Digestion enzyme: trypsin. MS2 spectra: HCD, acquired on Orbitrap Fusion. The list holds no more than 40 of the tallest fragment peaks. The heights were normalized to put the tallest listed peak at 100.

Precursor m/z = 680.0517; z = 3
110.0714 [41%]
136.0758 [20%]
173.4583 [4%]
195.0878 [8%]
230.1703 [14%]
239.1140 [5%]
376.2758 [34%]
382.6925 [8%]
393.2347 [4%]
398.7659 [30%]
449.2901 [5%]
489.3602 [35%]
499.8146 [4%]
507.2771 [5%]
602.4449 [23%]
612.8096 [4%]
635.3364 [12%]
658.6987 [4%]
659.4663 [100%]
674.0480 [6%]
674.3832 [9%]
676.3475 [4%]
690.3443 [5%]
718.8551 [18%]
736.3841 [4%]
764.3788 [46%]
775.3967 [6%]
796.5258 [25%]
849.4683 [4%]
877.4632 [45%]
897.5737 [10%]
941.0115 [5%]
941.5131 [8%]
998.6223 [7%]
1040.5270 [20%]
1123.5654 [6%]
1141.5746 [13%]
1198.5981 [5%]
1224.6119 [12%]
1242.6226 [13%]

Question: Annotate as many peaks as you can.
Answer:
- 110.07: H immonium
- 136.08: Y immonium
- 195.09: int. HG
- 230.17: cleaved tag
- 239.11: int. TH
- 376.28: y1
- 393.23: b1
- 398.77: y5++
- 449.29: y6++
- 489.36: y2
- 499.81: y7++
- 507.28: b2
- 602.44: y3
- 635.34: b3
- 659.47: y4
- 674.05: parent-H2O+++
- 674.38: parent-H2O+++ M+1
- 690.34: b9++
- 718.86: b10++
- 736.38: a4
- 764.38: b4
- 775.40: b11++
- 796.53: y5
- 849.47: a5
- 877.46: b5
- 897.57: y6
- 998.62: y7
- 1040.53: b6
- 1123.57: b7-H2O
- 1141.57: b7
- 1224.61: b8-H2O
- 1242.62: b8

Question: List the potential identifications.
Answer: [TMT6plex]-YNQELYTTHGLIK[TMT6plex]
Chance of being right: 0.99
Runners-up: none found

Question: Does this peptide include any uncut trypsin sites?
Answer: None present.

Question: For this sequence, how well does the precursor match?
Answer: The calculated m/z equals 680.0506; accordingly, the error equals +1.6 ppm.

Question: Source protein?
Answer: Tektin-like protein 1 (TEKTL1, Q8IYK2), residues 367 to 379.

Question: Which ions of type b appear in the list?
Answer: b1, b2, b3, b4, b5, b6, b7, b8, b9, b10 and b11.